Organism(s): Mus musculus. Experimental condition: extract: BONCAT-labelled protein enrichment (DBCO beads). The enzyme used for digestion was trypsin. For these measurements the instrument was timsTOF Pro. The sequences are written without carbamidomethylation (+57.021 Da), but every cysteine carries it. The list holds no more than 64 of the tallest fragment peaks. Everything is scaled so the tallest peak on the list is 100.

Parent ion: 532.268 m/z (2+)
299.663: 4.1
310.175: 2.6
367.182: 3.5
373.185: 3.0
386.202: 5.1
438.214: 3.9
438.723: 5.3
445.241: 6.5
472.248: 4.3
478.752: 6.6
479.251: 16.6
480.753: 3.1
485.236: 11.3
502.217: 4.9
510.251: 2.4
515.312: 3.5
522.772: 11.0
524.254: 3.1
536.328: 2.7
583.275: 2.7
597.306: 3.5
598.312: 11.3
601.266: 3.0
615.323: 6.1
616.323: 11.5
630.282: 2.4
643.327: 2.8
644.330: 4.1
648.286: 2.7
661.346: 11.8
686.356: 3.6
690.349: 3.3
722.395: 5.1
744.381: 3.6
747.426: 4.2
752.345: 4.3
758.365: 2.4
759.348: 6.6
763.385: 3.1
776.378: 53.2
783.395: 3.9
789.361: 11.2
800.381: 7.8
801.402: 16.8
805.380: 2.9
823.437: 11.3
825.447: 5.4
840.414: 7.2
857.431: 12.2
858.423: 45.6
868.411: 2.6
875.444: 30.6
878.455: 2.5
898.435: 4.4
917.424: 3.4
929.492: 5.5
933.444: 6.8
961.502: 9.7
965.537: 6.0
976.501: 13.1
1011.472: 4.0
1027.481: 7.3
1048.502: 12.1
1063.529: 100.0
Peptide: STVDEKEQK
Chance of being right: 99%
Modifications: none | Calculated mass: 1062.5193 Da | Bond coverage: 6 of 8 | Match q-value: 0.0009 | Organism: Mus musculus
Matched peaks:
386.202	y3-H2O
502.217	int(DEKE)
644.330	y5-NH3
661.346	y5
758.365	y6-H2O
759.348	y6-NH3
776.378	y6
789.361	b7
857.431	y7-H2O
858.423	y7-NH3
875.444	y7
917.424	b8
976.501	y8
1063.529	parent